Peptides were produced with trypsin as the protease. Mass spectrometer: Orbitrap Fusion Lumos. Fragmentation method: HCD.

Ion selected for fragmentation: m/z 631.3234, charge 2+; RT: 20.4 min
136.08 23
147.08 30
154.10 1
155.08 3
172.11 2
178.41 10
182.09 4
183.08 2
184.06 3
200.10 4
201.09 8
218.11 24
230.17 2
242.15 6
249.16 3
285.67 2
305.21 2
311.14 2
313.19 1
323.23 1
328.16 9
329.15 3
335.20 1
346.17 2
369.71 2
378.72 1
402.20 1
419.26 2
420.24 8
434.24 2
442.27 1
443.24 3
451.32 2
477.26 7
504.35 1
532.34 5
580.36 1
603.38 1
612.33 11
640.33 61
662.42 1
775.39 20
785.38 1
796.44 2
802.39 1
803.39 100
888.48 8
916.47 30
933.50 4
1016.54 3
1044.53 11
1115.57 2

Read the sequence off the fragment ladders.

A neutral mass of 1260.632 Da follows from the precursor at m/z 631.3234 with charge 2+.

Stepping through the y ions from the C-terminus, beginning from water plus a proton (19.018):
y1 147.08: +128.06 = Q
y2 218.11: +71.03 = A
y3 346.17: +128.06 = Q
y(n) 785.38: +439.21 = a gap (residues unknown)
End of the y ladder to MH+: 476.26 = a mass that would fit D + G, after taking off the terminal +304.21

b series, read from the N-terminus, starting from a proton (1.007):
b1 420.24: +419.23 = D with the terminal +304.21
b2 477.26: +57.02 = G
b3 640.33: +163.07 = Y
b4 803.39: +163.06 = Y
b5 916.47: +113.08 = L/I
b6 1044.53: +128.06 = Q
b7 1115.57: +71.04 = A
Delta (MH+ - H2O - last b): 128.06 = Q

Match = [+304.2071]-DGYYIQAQ, mass (calc.) = 1260.631 Da. Note that the steps do not separate L from I.

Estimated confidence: 99%
Ions assigned: 803.39 is b4, 640.33 is b3, 916.47 is b5, 147.08 is y1, 218.11 is y2, 136.08 is immonium Y, 775.39 is a4, 612.33 is a3, 1044.53 is b6, 328.16 is y3-18, 201.09 is y2-17, 888.48 is a5, 420.24 is b1, 477.26 is b2, 242.15 is IQ internal, 200.10 is y2-18, 329.15 is y3-17, 1016.54 is a6, 346.17 is y3, 305.21 is cleaved tag, 1115.57 is b7, 313.19 is IQA internal, 785.38 is y6